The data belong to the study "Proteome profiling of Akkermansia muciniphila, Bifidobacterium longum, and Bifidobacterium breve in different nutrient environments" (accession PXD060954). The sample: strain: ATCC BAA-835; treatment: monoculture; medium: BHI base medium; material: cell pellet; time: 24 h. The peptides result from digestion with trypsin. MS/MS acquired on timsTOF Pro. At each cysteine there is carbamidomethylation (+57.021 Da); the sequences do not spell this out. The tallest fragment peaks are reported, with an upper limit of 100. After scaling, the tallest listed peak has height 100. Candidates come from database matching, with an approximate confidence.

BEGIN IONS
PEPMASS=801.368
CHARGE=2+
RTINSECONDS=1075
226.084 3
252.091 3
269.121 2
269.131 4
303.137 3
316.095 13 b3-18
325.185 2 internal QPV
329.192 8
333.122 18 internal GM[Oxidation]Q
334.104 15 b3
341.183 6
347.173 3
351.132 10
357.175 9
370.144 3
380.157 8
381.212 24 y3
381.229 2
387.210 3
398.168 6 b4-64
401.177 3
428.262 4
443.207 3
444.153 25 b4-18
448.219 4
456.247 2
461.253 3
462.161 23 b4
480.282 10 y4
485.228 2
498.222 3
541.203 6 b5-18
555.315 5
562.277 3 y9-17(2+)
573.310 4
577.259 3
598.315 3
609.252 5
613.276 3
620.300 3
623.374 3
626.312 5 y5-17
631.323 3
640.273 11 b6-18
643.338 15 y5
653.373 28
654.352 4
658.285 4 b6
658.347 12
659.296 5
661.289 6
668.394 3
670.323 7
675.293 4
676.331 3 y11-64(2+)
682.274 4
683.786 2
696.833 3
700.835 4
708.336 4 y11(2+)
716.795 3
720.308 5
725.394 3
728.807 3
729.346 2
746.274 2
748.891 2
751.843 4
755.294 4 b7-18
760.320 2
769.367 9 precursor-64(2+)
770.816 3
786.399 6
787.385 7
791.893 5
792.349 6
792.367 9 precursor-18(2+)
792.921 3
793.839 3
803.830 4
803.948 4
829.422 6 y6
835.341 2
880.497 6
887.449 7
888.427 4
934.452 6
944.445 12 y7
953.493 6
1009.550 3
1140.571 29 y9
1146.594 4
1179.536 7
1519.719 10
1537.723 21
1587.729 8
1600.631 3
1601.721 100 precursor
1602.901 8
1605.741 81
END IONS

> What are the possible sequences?
EGM[Oxidation]QPVDWYVYAK
Confidence: 0.99
Likely also present: NEIVVLDVDGGSGTVK, 2+, precursor 801.42. Ions: b3 357.175, b4 456.247, b5 555.315, b6 668.394, y12 1146.594